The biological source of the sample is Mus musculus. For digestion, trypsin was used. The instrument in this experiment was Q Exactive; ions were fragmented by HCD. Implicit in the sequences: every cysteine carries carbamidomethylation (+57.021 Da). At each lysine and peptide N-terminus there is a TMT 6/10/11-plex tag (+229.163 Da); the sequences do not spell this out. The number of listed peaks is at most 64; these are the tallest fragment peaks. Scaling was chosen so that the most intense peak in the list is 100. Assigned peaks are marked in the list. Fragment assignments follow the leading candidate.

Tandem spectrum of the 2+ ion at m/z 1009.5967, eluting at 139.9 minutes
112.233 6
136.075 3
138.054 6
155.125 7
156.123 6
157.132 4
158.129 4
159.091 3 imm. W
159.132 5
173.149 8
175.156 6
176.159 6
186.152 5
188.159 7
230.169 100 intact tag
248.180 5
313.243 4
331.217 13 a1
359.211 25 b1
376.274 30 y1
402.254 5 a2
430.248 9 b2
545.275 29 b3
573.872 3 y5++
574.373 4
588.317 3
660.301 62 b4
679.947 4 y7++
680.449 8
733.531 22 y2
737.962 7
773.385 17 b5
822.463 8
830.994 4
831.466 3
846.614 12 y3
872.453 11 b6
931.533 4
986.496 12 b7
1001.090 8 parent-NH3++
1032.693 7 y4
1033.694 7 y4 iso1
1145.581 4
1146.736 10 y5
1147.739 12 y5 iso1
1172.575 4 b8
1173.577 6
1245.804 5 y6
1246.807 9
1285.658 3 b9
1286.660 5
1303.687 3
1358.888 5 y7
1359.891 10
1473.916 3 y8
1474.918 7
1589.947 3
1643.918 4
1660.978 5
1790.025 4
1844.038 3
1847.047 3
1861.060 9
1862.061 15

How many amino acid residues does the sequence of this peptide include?
Its length is 11 residues.

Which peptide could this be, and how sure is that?
EADDIVNWLKK
Reliability: confident, 99%

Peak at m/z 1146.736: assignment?
mz=1146.736; ion=y5; description=the last 5 residues (NWLKK), charge 1+

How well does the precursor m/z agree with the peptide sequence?
The theoretical value, m/z 1009.5981, yields a relative error of -1.4 ppm.

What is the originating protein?
Protein disulfide-isomerase (P4hb, P09103), residues 123 to 133.